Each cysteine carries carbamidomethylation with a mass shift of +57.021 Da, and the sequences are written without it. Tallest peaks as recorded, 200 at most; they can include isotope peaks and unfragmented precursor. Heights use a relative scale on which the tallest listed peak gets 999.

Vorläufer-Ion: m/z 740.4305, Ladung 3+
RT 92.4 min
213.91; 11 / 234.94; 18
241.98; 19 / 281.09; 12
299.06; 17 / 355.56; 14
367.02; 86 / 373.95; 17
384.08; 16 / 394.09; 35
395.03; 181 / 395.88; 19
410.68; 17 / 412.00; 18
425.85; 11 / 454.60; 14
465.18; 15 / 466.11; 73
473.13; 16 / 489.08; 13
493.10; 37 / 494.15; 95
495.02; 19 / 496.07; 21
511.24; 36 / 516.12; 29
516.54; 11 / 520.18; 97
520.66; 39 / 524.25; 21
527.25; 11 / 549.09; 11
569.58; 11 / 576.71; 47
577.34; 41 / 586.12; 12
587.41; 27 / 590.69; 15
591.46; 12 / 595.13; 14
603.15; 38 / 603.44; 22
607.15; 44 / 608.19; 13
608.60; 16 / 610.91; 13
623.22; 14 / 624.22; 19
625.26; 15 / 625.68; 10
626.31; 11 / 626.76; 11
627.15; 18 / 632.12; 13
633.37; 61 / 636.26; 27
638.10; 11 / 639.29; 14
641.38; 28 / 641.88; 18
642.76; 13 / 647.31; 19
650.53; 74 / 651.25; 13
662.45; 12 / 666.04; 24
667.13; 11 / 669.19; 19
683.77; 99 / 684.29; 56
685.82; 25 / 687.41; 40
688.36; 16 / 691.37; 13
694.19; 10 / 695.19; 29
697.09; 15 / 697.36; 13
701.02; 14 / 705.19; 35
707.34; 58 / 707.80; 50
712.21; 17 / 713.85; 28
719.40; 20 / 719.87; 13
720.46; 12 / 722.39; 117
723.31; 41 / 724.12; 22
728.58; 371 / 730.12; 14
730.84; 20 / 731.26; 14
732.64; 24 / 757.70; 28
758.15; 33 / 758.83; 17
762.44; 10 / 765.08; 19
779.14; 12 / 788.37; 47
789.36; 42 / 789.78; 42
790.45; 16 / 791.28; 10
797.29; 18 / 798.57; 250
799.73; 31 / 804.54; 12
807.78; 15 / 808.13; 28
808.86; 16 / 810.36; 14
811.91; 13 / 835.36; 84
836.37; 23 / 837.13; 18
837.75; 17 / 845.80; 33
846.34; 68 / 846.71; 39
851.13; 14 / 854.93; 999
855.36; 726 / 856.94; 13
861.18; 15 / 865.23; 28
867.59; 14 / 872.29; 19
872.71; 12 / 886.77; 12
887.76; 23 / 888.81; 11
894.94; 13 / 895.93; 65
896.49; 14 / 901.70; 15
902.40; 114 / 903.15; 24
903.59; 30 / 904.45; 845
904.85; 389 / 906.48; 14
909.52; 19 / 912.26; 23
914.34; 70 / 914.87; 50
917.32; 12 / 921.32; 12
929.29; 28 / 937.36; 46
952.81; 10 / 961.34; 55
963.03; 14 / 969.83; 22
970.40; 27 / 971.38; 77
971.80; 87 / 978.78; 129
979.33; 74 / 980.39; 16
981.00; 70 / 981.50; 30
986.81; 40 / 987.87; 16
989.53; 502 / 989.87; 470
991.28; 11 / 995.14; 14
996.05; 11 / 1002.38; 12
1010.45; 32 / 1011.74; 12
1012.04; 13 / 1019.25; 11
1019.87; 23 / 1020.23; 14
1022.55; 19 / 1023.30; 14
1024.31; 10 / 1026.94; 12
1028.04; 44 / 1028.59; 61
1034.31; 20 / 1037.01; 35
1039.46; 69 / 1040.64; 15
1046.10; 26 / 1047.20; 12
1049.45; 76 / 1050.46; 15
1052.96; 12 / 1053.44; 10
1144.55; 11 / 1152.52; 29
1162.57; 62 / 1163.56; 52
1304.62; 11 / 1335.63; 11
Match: QLGLVLNDTILHNTTLVNLK
Estimated probability: 0.99
Modifications: none | Elemental formula: C99H171N27O30 | Calculated mass: 2218.2685 Da | Precursor error: +0.5 ppm | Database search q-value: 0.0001 | Precursor neutral mass: 2218.270 Da | Residues the ladder does not order: G3-L4, N7-D8, T15-K20
Peak labels: 395.03 = y7(2+) | 494.15 = b5-NH3 | 495.02 = b5-NH3 M+1 | 511.24 = b5 | 520.18 = y9(2+) | 633.37 = y11(2+) | 683.77 = y12(2+) | 687.41 = y6 | 688.36 = y6 M+1 | 788.37 = y7 | 798.57 = y14(2+) | 835.36 = b8-H2O | 854.93 = y15(2+) | 902.40 = y8 | 904.45 = y16(2+) | 971.80 = b18-H2O(2+) | 989.53 = y18(2+) | 1039.46 = y9 | 1040.64 = y9 M+1 | 1046.10 = y19(2+)

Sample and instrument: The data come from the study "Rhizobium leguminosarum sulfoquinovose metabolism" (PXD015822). In terms of species, the sample is from Rhizobium cf. leguminosarum. Sample details: material: whole cell lysate; treatment: sulfoquinovose. The digest was prepared with trypsin. Setup: LTQ Orbitrap Elite, CID. Fragment masses are of low resolution, good to about 0.5 m/z.